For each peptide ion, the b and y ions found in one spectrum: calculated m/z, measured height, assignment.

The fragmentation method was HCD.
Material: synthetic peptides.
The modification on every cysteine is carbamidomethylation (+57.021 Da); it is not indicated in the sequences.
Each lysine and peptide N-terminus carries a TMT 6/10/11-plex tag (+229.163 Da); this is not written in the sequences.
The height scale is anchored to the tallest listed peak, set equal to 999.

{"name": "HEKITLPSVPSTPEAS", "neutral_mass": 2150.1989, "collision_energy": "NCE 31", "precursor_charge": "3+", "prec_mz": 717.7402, "ms2": {"106.050": [20, "y1"], "177.087": [60, "y2"], "306.130": [10, "y3"], "403.182": [390, "y4"], "427.268": [10, "b3^2"], "483.810": [30, "b4^2"], "496.272": [10, "b2"], "504.230": [30, "y5"], "534.334": [70, "b5^2"], "590.876": [350, "b6^2"], "639.403": [30, "b7^2"], "682.919": [330, "b8^2"], "688.315": [70, "y7"], "732.453": [999, "b9^2"], "780.979": [30, "b10^2"], "824.495": [140, "b11^2"], "875.019": [190, "b12^2"], "966.614": [20, "b4"], "988.067": [50, "b14^2"], "1067.661": [20, "b5"], "1180.745": [110, "b6"], "1364.830": [10, "b8"], "1463.899": [50, "b9"]}}

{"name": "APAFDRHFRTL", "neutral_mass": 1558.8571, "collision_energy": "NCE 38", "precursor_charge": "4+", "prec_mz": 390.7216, "ms2": {"132.102": [10, "y1"], "233.150": [20, "y2"], "301.207": [999, "b1"], "337.193": [20, "y5^2"], "389.251": [30, "y3"], "398.260": [40, "b2"], "415.243": [90, "y6^2"], "444.250": [10, "b6^2"], "469.297": [80, "b3"], "472.757": [50, "y7^2"], "536.319": [50, "y4"], "546.291": [90, "y8^2"], "581.809": [40, "y9^2"], "673.378": [40, "y5"]}}

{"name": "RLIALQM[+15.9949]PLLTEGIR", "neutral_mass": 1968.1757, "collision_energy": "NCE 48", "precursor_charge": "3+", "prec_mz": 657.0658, "ms2": {"175.119": [999, "y1"], "193.639": [480, "b1^2"], "250.181": [210, "b2^2"], "288.203": [70, "y2"], "306.723": [290, "b3^2"], "342.242": [559, "b4^2"], "345.224": [649, "y3"], "386.271": [420, "b1"], "398.784": [370, "b5^2"], "462.813": [579, "b6^2"], "474.267": [150, "y4"], "499.355": [190, "b2"], "536.331": [80, "b7^2"], "575.315": [270, "y5"], "612.439": [350, "b3"], "683.477": [669, "b4"], "688.399": [390, "y6"], "796.561": [450, "b5"], "801.483": [220, "y7"], "898.536": [420, "y8"], "924.619": [260, "b6"]}}

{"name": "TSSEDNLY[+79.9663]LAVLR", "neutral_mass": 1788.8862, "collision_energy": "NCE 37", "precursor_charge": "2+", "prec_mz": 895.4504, "ms2": {"175.119": [999, "y1"], "288.203": [220, "y2"], "331.218": [410, "b1"], "387.271": [140, "y3"], "418.250": [170, "b2"], "458.309": [110, "y4"], "571.393": [80, "y5"], "634.325": [160, "b4"], "749.352": [559, "b5"], "814.422": [100, "y6"], "863.394": [300, "b6"], "976.478": [380, "b7"], "1041.549": [360, "y8"], "1219.508": [180, "b8"], "1372.651": [100, "y11"], "1403.629": [110, "b10"], "1459.683": [100, "y12"]}}